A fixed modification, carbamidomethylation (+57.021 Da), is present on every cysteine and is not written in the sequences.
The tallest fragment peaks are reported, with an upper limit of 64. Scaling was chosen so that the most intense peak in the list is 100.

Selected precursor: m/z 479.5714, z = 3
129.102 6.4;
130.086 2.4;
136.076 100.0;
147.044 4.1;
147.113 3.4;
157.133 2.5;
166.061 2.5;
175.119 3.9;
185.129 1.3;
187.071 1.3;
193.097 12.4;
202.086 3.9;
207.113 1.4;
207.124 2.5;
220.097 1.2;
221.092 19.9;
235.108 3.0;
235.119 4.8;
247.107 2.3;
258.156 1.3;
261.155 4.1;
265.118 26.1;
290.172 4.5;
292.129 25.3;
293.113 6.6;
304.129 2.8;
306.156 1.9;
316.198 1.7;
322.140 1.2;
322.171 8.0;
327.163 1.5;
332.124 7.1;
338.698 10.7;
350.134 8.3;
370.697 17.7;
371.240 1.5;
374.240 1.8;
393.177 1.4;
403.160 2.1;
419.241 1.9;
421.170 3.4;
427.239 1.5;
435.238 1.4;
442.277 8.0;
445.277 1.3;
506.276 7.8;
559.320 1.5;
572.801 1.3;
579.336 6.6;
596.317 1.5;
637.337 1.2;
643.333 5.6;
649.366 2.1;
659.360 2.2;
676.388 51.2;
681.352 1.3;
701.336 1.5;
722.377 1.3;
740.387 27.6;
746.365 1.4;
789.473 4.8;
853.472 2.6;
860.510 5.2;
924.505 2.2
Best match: YEGYALPHAIM[+15.9949]R
ID confidence: 99%
Molecular formula: C65H97N17O18S; Precursor error: +0.4 ppm; Observed mass: 1435.692 Da
Ions assigned:
- 136.08: imm Y
- 676.39: y6-CH4SO
- 740.39: y6
- 265.12: a2
- 292.13: internal GYA
- 221.09: internal GY
- 370.70: y6++
- 193.10: internal GY-CO
- 338.70: y6-CH4SO++
- 350.13: b3
- 442.28: y4-CH4SO
- 322.17: y5++
- 506.28: y4
- 332.12: b3-H2O
- 579.34: y5-CH4SO
- 293.11: b2
- 643.33: y5
- 860.51: y8-CH4SO
- 235.12: internal PH
- 789.47: y7-CH4SO
- 290.17: y5-CH4SO++
- 175.12: y1
- 421.17: internal EGYA
- 235.11: internal YA
- 853.47: y7
- 207.12: internal PH-CO
- 157.13: internal AL-CO
- 924.51: y8
- 419.24: internal ALPH
- 306.16: internal PHA
- 427.24: y7++
- 371.24: y3-CH4SO
- 435.24: y3
- 207.11: internal YA-CO
- 572.80: y10++
- 187.07: internal EG
- 185.13: internal AL
- 258.16: y2-CH4SO
- 322.14: a3

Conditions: Sample organism: Homo sapiens. Conditions of this sample: clinical group: histologically normal; time: fetal; material: gut; extract: basic reversed-phase peptide fractionation; method: basic reversed-phase fractionation, LTQ Orbitrap Elite; fraction: 19. Fragmentation: HCD.